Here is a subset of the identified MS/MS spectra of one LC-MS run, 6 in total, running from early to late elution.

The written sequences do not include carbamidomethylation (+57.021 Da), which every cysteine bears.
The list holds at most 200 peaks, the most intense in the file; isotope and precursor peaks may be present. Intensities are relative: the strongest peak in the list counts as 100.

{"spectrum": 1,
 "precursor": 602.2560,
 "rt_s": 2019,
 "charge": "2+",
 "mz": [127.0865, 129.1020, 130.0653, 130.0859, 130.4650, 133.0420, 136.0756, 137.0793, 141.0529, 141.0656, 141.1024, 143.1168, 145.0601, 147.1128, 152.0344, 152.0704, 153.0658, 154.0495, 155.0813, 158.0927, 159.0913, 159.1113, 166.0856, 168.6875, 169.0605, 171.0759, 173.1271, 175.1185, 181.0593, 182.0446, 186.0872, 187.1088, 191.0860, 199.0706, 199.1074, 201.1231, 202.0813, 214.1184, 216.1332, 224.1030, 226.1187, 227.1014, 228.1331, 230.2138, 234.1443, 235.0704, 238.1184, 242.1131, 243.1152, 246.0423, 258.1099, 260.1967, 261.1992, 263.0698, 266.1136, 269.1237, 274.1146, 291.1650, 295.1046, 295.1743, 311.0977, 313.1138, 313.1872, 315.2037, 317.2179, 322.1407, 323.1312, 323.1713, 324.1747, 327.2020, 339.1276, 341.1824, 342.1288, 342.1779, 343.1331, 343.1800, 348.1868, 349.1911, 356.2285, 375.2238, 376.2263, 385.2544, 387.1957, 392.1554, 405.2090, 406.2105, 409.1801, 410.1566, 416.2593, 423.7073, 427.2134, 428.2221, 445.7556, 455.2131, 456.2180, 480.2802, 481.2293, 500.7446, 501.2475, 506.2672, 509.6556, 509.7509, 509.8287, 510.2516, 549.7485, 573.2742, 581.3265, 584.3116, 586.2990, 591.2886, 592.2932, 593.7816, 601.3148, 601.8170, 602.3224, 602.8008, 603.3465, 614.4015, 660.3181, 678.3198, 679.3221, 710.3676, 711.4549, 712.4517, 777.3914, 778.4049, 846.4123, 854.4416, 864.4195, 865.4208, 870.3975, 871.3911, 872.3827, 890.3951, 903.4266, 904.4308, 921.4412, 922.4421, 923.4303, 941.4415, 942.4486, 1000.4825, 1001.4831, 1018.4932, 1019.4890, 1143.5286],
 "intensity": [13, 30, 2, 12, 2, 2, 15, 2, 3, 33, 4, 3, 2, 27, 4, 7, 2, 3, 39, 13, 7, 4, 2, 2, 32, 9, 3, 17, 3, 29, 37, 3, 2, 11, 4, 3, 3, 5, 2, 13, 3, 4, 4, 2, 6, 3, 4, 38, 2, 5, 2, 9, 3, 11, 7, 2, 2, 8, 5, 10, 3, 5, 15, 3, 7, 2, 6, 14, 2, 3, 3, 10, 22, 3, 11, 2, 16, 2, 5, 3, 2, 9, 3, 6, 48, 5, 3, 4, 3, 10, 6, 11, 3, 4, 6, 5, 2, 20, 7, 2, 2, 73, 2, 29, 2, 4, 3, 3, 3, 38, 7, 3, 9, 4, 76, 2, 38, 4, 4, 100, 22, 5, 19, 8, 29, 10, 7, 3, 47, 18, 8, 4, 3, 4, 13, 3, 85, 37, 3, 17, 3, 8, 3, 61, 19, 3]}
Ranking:
- DM(ox)ACETYGLK, 0.90
Modified residues: oxidation on M2; Error: +2.2 ppm; Explained intensity: 11%; Protein match: Transcriptional regulator, LysR-family (phcA, Q1LJ26); Protein positions: 257-266; Protein's organism: Cupriavidus metallidurans; Neutral mass: 1202.497 Da; Order not shown by the fragments: D1-M2
Fragment ions: 129.1020 [y1-H2O], 147.1128 [y1], 941.4415 [y8], 136.0756 [immonium Y], 130.0859 [y1-NH3], 263.0698 [b2], 199.0706 [b2-CH4SO], 260.1967 [y2], 870.3975 [y7], 291.1650 [y5(2+)], 317.2179 [y3], 710.3676 [y6], 480.2802 [y4], 942.4486 [y8+i], 581.3265 [y5], 261.1992 [y2+i], 235.0704 [a2], 923.4303 [y8-H2O], 137.0793 [immonium Y+i], 133.0420 [immonium C(cam)]
Likely co-fragmented peptide: ANPGSVSWGGGSK [z=2] - 186.0872 [b2], 234.1443 [y2], 348.1868 [y4], 405.2090 [y5], 591.2886 [y6], 678.3198 [y7], 777.3914 [y8], 864.4195 [y9], 921.4412 [y10], 1018.4932 [y11]

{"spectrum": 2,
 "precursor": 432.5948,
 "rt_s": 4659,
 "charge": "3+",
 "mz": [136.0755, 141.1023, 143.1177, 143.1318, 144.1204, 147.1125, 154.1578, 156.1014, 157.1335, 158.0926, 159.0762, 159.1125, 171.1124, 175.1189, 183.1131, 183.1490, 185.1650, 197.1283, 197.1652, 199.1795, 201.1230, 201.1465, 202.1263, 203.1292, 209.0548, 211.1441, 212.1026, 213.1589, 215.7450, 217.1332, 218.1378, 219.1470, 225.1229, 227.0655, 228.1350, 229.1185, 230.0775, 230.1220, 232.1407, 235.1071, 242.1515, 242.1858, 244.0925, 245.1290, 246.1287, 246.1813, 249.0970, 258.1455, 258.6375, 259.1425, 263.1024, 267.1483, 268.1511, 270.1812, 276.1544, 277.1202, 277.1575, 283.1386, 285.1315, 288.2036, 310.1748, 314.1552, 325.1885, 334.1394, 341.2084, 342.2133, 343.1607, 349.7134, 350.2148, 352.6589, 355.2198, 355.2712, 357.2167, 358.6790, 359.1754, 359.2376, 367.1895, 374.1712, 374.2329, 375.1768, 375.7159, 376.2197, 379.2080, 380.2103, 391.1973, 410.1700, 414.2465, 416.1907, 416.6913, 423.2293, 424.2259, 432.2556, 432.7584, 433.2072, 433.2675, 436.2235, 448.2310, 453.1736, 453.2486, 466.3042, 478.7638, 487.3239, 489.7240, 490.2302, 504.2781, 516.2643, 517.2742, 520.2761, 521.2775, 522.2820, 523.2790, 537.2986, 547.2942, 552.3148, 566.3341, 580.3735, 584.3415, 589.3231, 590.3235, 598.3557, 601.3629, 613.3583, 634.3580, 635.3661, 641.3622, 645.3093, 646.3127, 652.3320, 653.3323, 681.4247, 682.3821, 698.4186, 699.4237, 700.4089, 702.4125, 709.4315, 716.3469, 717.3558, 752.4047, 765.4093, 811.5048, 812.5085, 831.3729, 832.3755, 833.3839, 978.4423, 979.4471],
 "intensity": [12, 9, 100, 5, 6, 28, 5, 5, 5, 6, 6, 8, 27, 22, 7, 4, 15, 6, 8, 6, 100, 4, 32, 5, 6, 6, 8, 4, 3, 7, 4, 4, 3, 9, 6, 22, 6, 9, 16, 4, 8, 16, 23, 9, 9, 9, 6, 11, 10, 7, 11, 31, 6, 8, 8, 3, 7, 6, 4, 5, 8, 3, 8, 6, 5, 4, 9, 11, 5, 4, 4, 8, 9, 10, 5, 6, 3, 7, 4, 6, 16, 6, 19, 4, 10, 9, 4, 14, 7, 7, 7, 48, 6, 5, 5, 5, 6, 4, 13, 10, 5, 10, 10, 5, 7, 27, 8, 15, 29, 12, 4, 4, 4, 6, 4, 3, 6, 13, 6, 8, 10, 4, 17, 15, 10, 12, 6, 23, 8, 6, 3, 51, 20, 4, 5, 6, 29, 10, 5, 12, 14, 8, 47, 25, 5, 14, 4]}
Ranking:
- DQLKLPNLQVK, 0.90
Modified residues: none; Error: +1.3 ppm; Explained intensity: 14%; Protein match: Glutamate and aspartate transporter subunit periplasmic-binding component of ABC superfamily (gltI, Q1LRE1); Protein positions: 76-86; Protein's organism: Cupriavidus metallidurans; Neutral mass: 1294.763 Da; Order not shown by the fragments: D1-Q2, L3-K4, L8-Q9
Fragment ions: 698.4186 [y6], 147.1125 [y1], 244.0925 [b2], 699.4237 [y6+i], 811.5048 [y7], 349.7134 [y6(2+)], 601.3629 [y5], 487.3239 [y4], 227.0655 [b2-NH3], 357.2167 [y3-NH3], 246.1813 [y2], 598.3557 [b5], 812.5085 [y7+i], 584.3415 [y5-NH3], 350.2148 [y6(2+)+i], 566.3341 [b10-H2O(2+)]
Likely co-fragmented peptide: AVFFDAEHFGR [z=3] - 171.1124 [b2], 175.1189 [y1], 232.1407 [y2], 379.2080 [y3], 516.2643 [y4], 645.3093 [y5], 716.3469 [y6], 831.3729 [y7], 978.4423 [y8]

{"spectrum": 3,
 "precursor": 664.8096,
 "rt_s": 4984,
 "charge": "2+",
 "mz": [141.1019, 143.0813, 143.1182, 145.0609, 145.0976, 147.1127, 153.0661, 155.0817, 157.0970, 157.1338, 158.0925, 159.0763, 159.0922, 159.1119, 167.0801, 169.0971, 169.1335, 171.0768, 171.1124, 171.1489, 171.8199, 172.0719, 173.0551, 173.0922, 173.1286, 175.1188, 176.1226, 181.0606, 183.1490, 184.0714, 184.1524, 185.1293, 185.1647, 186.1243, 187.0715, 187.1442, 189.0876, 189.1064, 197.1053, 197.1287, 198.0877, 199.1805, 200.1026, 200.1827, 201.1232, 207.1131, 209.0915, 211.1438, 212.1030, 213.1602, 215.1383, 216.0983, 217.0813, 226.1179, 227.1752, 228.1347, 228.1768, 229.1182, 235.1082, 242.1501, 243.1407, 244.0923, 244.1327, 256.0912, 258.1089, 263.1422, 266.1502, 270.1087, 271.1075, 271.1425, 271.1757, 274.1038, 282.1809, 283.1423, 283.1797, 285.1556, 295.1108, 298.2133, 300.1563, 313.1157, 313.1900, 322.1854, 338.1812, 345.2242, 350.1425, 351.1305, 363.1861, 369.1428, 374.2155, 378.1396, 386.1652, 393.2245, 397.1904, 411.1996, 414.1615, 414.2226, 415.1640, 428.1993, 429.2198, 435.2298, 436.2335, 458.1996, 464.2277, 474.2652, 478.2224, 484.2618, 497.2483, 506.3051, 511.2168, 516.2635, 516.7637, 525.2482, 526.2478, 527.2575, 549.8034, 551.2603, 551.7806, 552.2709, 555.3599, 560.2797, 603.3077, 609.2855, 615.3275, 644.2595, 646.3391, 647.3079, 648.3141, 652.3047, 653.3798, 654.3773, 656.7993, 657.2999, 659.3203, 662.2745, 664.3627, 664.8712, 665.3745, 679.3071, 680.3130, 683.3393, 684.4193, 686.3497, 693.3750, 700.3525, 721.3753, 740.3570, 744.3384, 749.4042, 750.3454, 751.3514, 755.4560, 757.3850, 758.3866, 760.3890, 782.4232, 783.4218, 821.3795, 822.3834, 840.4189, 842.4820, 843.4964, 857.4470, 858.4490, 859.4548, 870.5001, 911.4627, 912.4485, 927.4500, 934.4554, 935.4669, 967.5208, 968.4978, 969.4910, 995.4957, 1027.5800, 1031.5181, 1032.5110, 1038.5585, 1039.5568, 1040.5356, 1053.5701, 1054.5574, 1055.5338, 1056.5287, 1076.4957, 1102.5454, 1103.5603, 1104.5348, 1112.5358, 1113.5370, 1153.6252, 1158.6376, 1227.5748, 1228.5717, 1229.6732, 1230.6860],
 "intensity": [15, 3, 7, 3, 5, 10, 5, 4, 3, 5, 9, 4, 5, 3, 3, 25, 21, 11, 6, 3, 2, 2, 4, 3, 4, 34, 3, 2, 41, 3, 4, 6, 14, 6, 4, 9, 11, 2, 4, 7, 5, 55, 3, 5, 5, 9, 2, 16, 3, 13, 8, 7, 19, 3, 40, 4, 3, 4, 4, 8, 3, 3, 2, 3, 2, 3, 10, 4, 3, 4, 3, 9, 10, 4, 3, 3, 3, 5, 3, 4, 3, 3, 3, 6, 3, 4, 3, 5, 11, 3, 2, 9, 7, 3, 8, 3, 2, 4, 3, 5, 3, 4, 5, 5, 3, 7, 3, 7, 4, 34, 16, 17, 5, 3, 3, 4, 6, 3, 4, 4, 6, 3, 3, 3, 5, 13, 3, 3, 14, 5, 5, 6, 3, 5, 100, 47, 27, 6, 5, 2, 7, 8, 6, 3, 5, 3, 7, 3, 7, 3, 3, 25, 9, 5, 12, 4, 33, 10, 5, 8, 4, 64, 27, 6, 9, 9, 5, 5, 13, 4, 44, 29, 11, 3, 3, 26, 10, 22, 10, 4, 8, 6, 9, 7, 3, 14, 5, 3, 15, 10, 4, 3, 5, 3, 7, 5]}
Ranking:
- TDGSGEEFLAFR, 0.99
Modified residues: none; Error: +0.2 ppm; Explained intensity: 13%; Protein match: Chemotaxis protein CheW (cheW, Q1LH23); Protein positions: 29-40; Protein's organism: Cupriavidus metallidurans; Neutral mass: 1327.605 Da; Order not shown by the fragments: none
Fragment ions: 175.1188 [y1], 968.4978 [y8], 217.0813 [b2], 1112.5358 [y10], 653.3798 [y5], 782.4232 [y6], 189.0876 [a2], 1113.5370 [y10+i], 158.0925 [y1-NH3], 274.1038 [b3], 911.4627 [y7], 393.2245 [y3], 1055.5338 [y9], 1056.5287 [y9+i], 506.3051 [y4], 1227.5748 [y11], 654.3773 [y5+i], 783.4218 [y6+i], 256.0912 [b3-H2O], 1228.5717 [y11+i], 176.1226 [y1+i], 322.1854 [y2]
Likely co-fragmented peptide: LIAPIAM(ox)EEGLR [z=2] - 227.1752 [b2], 298.2133 [b3], 345.2242 [y3], 474.2652 [y4], 603.3077 [y5], 750.3454 [y6], 821.3795 [y7], 1031.5181 [y9]

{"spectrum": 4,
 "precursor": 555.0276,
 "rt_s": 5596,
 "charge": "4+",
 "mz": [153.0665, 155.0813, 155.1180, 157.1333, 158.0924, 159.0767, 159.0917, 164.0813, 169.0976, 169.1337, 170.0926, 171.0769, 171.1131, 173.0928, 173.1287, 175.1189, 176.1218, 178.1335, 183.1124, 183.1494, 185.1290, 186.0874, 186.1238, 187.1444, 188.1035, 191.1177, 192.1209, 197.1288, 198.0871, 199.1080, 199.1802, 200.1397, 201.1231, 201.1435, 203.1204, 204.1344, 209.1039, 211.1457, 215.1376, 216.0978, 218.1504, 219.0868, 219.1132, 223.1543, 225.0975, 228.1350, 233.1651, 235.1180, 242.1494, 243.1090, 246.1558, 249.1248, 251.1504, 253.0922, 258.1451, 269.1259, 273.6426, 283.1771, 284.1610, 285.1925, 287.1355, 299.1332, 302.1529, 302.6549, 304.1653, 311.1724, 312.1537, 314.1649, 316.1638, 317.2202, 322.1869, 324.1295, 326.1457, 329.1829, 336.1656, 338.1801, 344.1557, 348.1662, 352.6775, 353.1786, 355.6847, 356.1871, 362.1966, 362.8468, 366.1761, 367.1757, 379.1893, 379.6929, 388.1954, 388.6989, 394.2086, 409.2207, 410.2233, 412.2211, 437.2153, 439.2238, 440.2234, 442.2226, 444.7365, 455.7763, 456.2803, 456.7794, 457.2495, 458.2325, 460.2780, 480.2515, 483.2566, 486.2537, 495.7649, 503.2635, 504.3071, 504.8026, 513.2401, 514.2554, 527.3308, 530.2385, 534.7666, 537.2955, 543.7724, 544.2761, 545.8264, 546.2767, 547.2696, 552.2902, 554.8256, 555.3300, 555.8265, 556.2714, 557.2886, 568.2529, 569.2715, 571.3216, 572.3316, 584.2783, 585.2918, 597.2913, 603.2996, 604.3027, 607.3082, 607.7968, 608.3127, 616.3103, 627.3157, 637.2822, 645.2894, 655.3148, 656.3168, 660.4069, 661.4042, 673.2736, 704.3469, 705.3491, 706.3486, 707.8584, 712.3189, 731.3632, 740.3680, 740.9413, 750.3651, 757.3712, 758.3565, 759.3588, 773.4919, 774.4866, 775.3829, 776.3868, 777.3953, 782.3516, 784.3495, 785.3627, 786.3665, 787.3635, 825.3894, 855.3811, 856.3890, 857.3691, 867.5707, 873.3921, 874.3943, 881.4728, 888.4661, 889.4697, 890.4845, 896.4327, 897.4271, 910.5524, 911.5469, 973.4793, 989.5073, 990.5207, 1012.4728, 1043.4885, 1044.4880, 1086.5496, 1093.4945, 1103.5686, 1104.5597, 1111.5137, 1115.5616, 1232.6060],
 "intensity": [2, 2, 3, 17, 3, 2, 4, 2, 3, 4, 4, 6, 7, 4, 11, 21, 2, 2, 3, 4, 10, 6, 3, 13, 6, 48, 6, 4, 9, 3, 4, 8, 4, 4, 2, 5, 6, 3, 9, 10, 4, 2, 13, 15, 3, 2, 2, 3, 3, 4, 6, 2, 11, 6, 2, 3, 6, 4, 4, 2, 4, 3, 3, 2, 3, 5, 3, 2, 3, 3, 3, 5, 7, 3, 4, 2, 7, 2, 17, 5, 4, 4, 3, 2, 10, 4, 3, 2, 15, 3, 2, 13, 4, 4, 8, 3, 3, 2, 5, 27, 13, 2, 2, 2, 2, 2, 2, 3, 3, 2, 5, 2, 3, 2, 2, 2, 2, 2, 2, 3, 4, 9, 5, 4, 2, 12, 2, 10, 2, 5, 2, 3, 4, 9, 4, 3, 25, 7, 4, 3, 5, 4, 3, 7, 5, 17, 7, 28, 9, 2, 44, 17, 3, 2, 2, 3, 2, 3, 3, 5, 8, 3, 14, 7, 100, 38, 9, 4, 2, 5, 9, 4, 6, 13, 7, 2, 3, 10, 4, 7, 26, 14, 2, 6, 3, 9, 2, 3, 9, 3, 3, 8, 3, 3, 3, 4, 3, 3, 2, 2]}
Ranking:
- AFLDHAMSLGANTIATGHYAR, 0.99
Modified residues: none; Error: +0.7 ppm; Explained intensity: 63%; Protein match: tRNA-specific 2-thiouridylase MnmA (mnmA, Q1LJ45); Protein positions: 108-128; Protein's organism: Cupriavidus metallidurans; Neutral mass: 2216.081 Da; Order not shown by the fragments: A1-F2, L3-H5
Fragment ions: 775.3829 [y7], 191.1177 [a2], 704.3469 [y6], 776.3868 [y7+i], 888.4661 [y8], 603.2996 [y5], 175.1189 [y1], 705.3491 [y6+i], 157.1333 [int(IA-CO)], 655.3148 [b6], 352.6775 [y6(2+)], 388.1954 [y7(2+)], 889.4697 [y8+i], 409.2207 [y3], 187.1444 [int(TI-CO)], 219.1132 [b2], 855.3811 [b8-H2O], 173.1287 [int(SL-CO)], 873.3921 [b8], 366.1761 [int(LDH)], 216.0978 [int(NT)], 185.1290 [int(IA)], 989.5073 [y9], 215.1376 [int(TI)], 584.2783 [b5], 198.0871 [int(NT-H2O)], 777.3953 [y7+2i], 786.3665 [b7], 546.2767 [y4], 437.2153 [int(LDHA)], 758.3565 [y7-NH3], 1043.4885 [b10], 604.3027 [y5+i], 656.3168 [b6+i], 856.3890 [b8-H2O+i], 344.1557 [int(GANT)], 171.1131 [int(LG)], 253.0922 [int(DH)], 209.1039 [int(HA)], 188.1035 [int(NT-CO)], 192.1209 [a2+i], 896.4327 [b18-NH3(2+)], 186.0874 [int(AN)], 273.6426 [y4(2+)], 246.1558 [y2], 444.7365 [y8(2+)], 324.1295 [int(DHA)], 353.1786 [y6(2+)+i], 757.3712 [b15(2+)], 311.1724 [int(NTI-H2O)], 552.2902 [y10(2+)], 197.1288 [int(TI-H2O)], 201.1231 [int(SL)], 243.1090 [int(GAN)], 367.1757 [int(LDH)+i], 1103.5686 [y10], 287.1355 [int(ANT)], 874.3943 [b8+i], 616.3103 [y12(2+)], 173.0928 [int(AT)], 607.3082 [y12-H2O(2+)], 410.2233 [y3+i], 787.3635 [b7+i], 158.0924 [y1-NH3], 486.2537 [y9-H2O(2+)], 329.1829 [int(NTI)], 706.3486 [y6+2i], 1044.4880 [b10+i], 302.1529 [y5(2+)], 242.1494 [int(LGA)], 388.6989 [y7(2+)+i], 379.1893 [y7-H2O(2+)], 269.1259 [int(ANT-H2O)], 225.0975 [int(DH-CO)], 759.3588 [y7-NH3+i], 544.2761 [y10-NH3(2+)+i], 183.1124 [int(SL-H2O)], 607.7968 [y12-NH3(2+)], 513.2401 [b10-H2O(2+)], 379.6929 [y7-H2O(2+)+i], 707.8584 [y14-NH3(2+)], 302.6549 [y5(2+)+i], 155.0813 [int(AT-H2O)], 258.1451 [int(SLG)], 543.7724 [y10-NH3(2+)], 159.0767 [int(TG)], 176.1218 [y1+i]

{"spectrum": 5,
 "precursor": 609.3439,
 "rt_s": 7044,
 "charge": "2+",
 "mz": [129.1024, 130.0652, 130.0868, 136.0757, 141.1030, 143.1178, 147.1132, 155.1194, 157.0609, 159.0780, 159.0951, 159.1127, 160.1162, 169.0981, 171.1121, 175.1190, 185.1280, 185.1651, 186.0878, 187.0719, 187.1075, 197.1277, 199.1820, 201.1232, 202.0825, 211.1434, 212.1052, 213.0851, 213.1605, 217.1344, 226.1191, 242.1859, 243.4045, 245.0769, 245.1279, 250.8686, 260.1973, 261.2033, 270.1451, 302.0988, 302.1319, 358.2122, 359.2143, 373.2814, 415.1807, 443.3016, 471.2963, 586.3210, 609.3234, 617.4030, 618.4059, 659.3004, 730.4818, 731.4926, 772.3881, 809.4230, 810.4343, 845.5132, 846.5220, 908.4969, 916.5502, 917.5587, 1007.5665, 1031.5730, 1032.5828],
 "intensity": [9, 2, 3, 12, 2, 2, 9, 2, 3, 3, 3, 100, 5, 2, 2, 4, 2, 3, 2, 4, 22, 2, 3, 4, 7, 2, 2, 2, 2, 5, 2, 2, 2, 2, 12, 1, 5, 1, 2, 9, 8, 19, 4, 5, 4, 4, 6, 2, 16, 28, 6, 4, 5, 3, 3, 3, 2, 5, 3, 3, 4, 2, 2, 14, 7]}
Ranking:
- SVDADIPFLLK, 0.99
Modified residues: none; Error: +2.4 ppm; Explained intensity: 74%; Protein match: Cell division protein ZapD (zapD, Q1LIP2); Protein positions: 238-248; Protein's organism: Cupriavidus metallidurans; Neutral mass: 1216.673 Da; Order not shown by the fragments: S1-V2, P7-F8
Fragment ions: 159.1127 [a2], 617.4030 [y5], 187.1075 [b2], 358.2122 [int(IPF)], 1031.5730 [y9], 245.1279 [int(PF)], 302.0988 [int(DAD)], 129.1024 [y1-H2O], 147.1132 [y1], 302.1319 [b3], 1032.5828 [y9+i], 471.2963 [int(IPFL)], 618.4059 [y5+i], 373.2814 [y3], 217.1344 [int(PF-CO)], 730.4818 [y6], 260.1973 [y2], 845.5132 [y7], 160.1162 [a2+i], 187.0719 [int(DA)], 359.2143 [int(IPF)+i], 415.1807 [int(DADI)], 916.5502 [y8], 130.0868 [y1-NH3], 159.0780 [int(DA-CO)], 846.5220 [y7+i], 917.5587 [y8+i], 211.1434 [int(IP)], 169.0981 [b2-H2O], 242.1859 [y2-H2O], 261.2033 [y2+i]

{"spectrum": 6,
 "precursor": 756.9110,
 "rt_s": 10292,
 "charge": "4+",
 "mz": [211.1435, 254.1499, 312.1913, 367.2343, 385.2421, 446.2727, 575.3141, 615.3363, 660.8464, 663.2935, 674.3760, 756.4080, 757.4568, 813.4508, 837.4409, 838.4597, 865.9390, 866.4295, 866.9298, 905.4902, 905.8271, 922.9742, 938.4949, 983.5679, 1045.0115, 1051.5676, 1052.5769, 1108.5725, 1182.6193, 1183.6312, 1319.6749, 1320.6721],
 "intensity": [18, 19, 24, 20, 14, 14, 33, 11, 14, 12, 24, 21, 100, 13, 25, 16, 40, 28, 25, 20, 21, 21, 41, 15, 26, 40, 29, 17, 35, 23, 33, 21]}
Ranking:
- TPILGTIIKEDLPWQHMLTYVESAIR, 0.90
Modified residues: none; Error: -0.2 ppm; Explained intensity: 53%; Protein match: Sulfite reductase, beta subunit (Hemoprotein with two 4Fe-4S domains) (cysI, Q1LJI7); Protein positions: 210-235; Protein's organism: Cupriavidus metallidurans; Neutral mass: 3023.615 Da; Order not shown by the fragments: T1-I3, L4-I8, K9-L12, P13-Q15, S23-R26
Fragment ions: 938.4949 [y8], 1051.5676 [y9], 865.9390 [y14(2+)], 1182.6193 [y10], 575.3141 [y5], 1319.6749 [y11], 1052.5769 [y9+i], 837.4409 [y7], 674.3760 [y6], 312.1913 [b3], 1183.6312 [y10+i], 1320.6721 [y11+i], 211.1435 [int(PI)], 1108.5725 [y18(2+)], 385.2421 [int(ILGT)], 446.2727 [y4]

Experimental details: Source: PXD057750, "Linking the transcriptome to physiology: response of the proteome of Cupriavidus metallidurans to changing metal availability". Organism of origin: Cupriavidus metallidurans CH34. Sample details: medium: Tris-buffered mineral salt medium with sodium gluconate. The peptides come from proteins digested with trypsin. For these measurements the instrument was Orbitrap Exploris 480 and fragmentation was done by HCD.